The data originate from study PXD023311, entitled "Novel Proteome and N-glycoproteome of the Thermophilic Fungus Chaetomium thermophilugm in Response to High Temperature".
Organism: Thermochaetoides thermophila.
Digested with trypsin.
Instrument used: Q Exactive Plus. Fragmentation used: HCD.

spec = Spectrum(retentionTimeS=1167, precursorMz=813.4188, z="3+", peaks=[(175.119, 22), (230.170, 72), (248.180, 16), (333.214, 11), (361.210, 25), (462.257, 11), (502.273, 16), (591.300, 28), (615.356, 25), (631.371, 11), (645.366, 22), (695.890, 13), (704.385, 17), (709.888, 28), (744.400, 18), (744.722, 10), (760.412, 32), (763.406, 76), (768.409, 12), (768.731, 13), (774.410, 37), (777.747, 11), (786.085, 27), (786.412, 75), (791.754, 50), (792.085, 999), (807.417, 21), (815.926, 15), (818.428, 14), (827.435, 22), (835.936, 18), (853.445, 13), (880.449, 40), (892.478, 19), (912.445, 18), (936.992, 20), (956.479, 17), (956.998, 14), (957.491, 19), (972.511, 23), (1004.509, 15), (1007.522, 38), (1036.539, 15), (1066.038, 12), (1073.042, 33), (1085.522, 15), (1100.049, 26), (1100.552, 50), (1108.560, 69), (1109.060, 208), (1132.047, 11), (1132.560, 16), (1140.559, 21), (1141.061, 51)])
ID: (tmt)-MTEINNK(tmt)EEM(ox)ELAQAGR
Assignment confidence: 90%
Molecular formula: C95[13C]8H174N26[15N]2O35S2
Calculated monoisotopic mass: 2437.2347 Da
From protein: AB hydrolase-1 domain-containing protein (CTHT_0024670, G0S5L4)
Protein's organism: Chaetomium thermophilum
Observed mass: 2437.235 Da
Peak identities:
175.12	y(1)
230.17	cleaved tag
333.21	a(1)
361.21	b(1)
462.26	b(2)
502.27	y(5)
591.30	b(3)
615.36	y(6)
645.37	b(7) 2+
704.39	b(4)
709.89	b(8) 2+
744.40	y(7)
774.41	b(9) 2+
792.09	p-CH4SO 3+
807.42	p-H2O 3+
818.43	b(5)
827.44	y(8)-CH4SO
912.45	b(11) 2+
956.48	y(9)-CH4SO
957.49	y(9)-CH4SO 13C
1004.51	b(13) 2+
1085.52	y(10)-CH4SO
1132.56	b(16) 2+